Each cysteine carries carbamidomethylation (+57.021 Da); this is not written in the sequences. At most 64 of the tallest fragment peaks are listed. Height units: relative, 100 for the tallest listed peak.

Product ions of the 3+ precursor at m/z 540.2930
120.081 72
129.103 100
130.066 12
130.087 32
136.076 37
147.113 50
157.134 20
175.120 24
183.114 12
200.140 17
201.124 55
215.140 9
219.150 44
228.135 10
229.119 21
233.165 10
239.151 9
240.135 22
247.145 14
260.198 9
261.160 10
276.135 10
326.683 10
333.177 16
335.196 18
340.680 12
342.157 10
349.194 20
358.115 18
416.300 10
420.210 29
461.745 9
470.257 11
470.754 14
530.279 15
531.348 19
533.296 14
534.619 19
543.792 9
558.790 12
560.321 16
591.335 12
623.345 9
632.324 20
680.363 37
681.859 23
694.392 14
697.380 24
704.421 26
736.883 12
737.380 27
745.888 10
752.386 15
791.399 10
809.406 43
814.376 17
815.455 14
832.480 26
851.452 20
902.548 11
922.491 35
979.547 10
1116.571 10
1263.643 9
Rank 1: KQVFGHLEFLSGEK, probability 0.99
Modifications: none
Formula: C75H115N19O21
Intensity explained: 69%
From protein: Lysine-rich nucleolar protein 1 (KNOP1, Q1ED39)
Species: Homo sapiens
Residues the ladder does not order: G12-E13
Peak identities:
- immonium F, 120.081
- y1-H2O, 129.103
- y1-NH3, 130.087
- y1, 147.113
- int(LS-H2O), 183.114
- int(QV-CO), 200.140
- int(LS), 201.124
- int(VF-CO), 219.150
- int(QV), 228.135
- int(FL-CO), 233.165
- b2-H2O, 239.151
- b2-NH3, 240.135
- int(VF), 247.145
- int(FL), 261.160
- y3, 333.177
- int(FGH), 342.157
- b6^2+, 349.194
- y4, 420.210
- y8^2+, 461.745
- b8^2+, 470.257
- y9^2+, 530.279
- y5, 533.296
- parent-NH3^3+, 534.619
- b9^2+, 543.792
- y10^2+, 558.790
- b5, 560.321
- b10-H2O^2+, 591.335
- y11^2+, 632.324
- y6, 680.363
- y12^2+, 681.859
- b6, 697.380
- b13^2+, 736.883
- y13-NH3^2+, 737.380
- y13^2+, 745.888
- y7-H2O, 791.399
- y7, 809.406
- y8, 922.491
- y10, 1116.571
- y11, 1263.643

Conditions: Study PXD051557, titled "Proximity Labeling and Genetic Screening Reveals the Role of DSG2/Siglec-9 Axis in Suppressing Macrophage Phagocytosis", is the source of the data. The material is from Homo sapiens. The sample: strain: A375 melanoma cell line; material: cells; extract: streptavidin enrichment of biotinylated proteins. For digestion, trypsin was used. Note that the data were acquired on Q Exactive with HCD fragmentation.